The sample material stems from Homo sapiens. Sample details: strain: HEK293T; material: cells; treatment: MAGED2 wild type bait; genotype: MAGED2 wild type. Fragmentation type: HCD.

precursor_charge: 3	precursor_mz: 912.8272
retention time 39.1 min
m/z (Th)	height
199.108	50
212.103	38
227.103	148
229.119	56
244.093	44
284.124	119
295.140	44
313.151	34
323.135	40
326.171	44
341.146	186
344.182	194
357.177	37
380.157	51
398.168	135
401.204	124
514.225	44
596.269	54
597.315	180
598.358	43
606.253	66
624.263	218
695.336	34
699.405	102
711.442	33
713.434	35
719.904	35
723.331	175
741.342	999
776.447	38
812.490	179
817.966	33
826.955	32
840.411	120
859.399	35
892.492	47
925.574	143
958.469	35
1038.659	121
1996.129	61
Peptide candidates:
  ITKLDQILLN(deam)GNNITMLVPGGEGPEV 60%
  ITKLDQILLNGN(deam)NITMLVPGGEGPEV 15%
  ITKLDQILLNGNN(deam)ITMLVPGGEGPEV 15%
Taxon: Homo sapiens
Observed mass: 2735.460 Da
Ion assignments for the first candidate: 344.182 y3; 401.204 y4; 741.342 y8; 840.411 y9; 699.405 b6; 812.490 b7; 925.574 b8; 1038.659 b9; 719.904 b13++; 776.447 b14++; 892.492 b16++; 1996.129 b18; 229.119 y2-H2O; 326.171 y3-H2O; 723.331 y8-H2O; 817.966 b15-H2O++; 199.108 internal PE-CO; 212.103 internal PGG; 227.103 internal PE; 244.093 internal DQ; 284.124 internal EGP; 341.146 internal PGGE; 357.177 internal LDQ; 398.168 internal PGGEG